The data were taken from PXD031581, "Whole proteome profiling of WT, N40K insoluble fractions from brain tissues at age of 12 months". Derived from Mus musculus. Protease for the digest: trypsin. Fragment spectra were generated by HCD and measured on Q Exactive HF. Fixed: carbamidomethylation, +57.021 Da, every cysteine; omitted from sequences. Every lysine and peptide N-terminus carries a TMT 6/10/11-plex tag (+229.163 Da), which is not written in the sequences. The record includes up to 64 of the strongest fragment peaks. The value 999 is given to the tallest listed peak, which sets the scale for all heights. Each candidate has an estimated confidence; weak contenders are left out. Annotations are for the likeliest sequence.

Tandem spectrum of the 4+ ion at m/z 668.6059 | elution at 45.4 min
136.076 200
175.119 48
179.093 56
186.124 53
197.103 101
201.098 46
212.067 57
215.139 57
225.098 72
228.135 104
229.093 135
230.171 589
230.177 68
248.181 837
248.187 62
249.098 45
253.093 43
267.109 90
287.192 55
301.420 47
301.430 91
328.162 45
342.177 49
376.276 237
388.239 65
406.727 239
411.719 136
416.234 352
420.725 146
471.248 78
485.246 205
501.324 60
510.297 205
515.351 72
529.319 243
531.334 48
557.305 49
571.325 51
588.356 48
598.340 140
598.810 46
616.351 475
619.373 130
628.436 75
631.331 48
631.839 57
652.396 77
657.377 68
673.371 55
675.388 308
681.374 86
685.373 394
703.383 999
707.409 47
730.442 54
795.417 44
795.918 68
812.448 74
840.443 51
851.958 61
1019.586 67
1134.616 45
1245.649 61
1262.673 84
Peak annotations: 197.103 is int SH-CO; 201.098 is int NN-CO; 225.098 is int SH; 228.135 is int LN; 229.093 is int NN; 230.171 is whole tag; 249.098 is int HE-H2O; 267.109 is int HE; 287.192 is b1; 328.162 is int NNV; 342.177 is int LNN; 376.276 is y1; 388.239 is a2; 411.719 is b6-H2O²⁺; 416.234 is b2; 420.725 is b6²⁺; 485.246 is b7²⁺; 501.324 is a3; 510.297 is y6²⁺; 515.351 is y2-NH3; 529.319 is b3; 588.356 is a4; 598.340 is b4-H2O; 598.810 is b9²⁺; 616.351 is b4; 628.436 is y3-NH3; 631.839 is y8²⁺; 675.388 is a5; 681.374 is y9²⁺; 685.373 is b5-H2O; 703.383 is b5; 795.417 is y11²⁺; 795.918 is y11²⁺ M+1; 812.448 is a6; 840.443 is b6; 851.958 is y12²⁺; 1019.586 is y6; 1134.616 is y7; 1245.649 is y8-NH3; 1262.673 is y8
Rank 1: GEISSHELNNVQDNEMLRK [99%]
Modifications: only the fixed ones | Formula: C106[13C]8H189N31[15N]2O38S | Mass error: +5.4 ppm | Matched intensity: 71% | Backbone bonds with an ion: 14 of 18 | Source protein: Sodium/hydrogen exchanger 6 (Slc9a6, A1L3P4) | Protein positions: 158-176 | Taxon: Mus musculus | Precursor neutral mass: 2670.394 Da | Order not shown by the fragments: N14-R18